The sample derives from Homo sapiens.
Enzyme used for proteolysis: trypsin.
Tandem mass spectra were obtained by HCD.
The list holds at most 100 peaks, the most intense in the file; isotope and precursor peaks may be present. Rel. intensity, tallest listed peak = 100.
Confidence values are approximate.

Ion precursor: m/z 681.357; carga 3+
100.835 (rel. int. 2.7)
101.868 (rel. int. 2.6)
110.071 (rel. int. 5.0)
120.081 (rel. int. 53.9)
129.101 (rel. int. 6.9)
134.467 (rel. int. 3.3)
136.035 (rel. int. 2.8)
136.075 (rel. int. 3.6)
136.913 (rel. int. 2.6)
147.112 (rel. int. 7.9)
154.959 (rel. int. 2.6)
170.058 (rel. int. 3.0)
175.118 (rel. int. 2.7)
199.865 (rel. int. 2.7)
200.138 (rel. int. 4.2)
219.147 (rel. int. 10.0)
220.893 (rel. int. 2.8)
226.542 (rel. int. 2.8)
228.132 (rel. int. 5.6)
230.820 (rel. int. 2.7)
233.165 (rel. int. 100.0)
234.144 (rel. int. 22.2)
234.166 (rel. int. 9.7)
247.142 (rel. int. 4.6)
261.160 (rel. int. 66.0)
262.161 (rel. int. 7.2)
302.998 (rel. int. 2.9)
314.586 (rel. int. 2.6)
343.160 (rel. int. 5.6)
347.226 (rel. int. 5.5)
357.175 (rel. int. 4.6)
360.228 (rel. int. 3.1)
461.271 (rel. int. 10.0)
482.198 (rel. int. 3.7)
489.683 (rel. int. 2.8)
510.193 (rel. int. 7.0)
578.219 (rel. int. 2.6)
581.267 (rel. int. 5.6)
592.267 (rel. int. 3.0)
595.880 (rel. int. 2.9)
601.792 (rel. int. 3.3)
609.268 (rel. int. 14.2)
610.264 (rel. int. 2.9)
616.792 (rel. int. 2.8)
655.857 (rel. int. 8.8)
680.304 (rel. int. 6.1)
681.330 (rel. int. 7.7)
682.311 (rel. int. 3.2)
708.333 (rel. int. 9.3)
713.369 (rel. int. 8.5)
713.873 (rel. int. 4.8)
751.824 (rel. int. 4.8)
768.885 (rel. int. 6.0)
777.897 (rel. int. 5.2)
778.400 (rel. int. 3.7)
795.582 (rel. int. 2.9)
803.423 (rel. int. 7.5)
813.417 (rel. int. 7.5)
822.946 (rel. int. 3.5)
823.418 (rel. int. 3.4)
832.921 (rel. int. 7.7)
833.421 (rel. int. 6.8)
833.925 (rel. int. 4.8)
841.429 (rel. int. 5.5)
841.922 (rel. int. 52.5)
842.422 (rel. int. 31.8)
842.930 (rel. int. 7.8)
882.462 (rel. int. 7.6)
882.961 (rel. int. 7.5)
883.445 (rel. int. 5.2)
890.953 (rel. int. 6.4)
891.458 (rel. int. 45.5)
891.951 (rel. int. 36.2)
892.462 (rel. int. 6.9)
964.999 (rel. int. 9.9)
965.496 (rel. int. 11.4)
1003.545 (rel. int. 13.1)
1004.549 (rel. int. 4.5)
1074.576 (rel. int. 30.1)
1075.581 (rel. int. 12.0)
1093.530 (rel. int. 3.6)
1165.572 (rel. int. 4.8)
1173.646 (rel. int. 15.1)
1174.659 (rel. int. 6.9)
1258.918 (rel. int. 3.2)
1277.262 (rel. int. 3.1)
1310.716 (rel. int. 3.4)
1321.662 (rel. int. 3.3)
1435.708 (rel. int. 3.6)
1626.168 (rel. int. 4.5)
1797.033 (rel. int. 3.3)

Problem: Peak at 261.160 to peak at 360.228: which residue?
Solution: Here the gap is 99.068, a match for valine (V) with its residue mass of 99.068.

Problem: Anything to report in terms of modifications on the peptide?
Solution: The answer is yes: deamidation on N7.

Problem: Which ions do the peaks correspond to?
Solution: 110.071 (immonium H), 120.081 (immonium F), 129.101 (y1-H2O), 147.112 (y1), 200.138 (internal LN-CO), 219.147 (internal FV-CO), 228.132 (internal LN), 233.165 (a2), 234.144 (y2), 234.166 (a2 isotope), 247.142 (internal FV), 261.160 (b2), 262.161 (b2 isotope), 343.160 (internal NLD), 347.226 (y3), 357.175 (internal VGAE), 360.228 (b3), 461.271 (y4), 655.857 (y12++), 713.369 (y13++), 713.873 (y13++ isotope), 768.885 (y14-H2O++), 777.897 (y14++), 778.400 (y14++ isotope), 803.423 (y7), 813.417 (y15++), 832.921 (y16-H2O++), 833.421 (y16-H2O++ isotope), 833.925 (y16-H2O++ 2nd isotope), 841.922 (y16++), 842.422 (y16++ isotope), 842.930 (y16++ 2nd isotope), 882.462 (y17-H2O++), 882.961 (y17-H2O++ isotope), 891.458 (y17++), 891.951 (y17++ isotope), 964.999 (y18++), 965.496 (y18++ isotope), 1003.545 (y9), 1004.549 (y9 isotope), 1074.576 (y10), 1075.581 (y10 isotope), 1173.646 (y11), 1174.659 (y11 isotope), 1310.716 (y12)

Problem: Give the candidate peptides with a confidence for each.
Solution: LFVGAEN[Deamidated]HVASLNLDNISK
Confidence: 99%
Also possible: -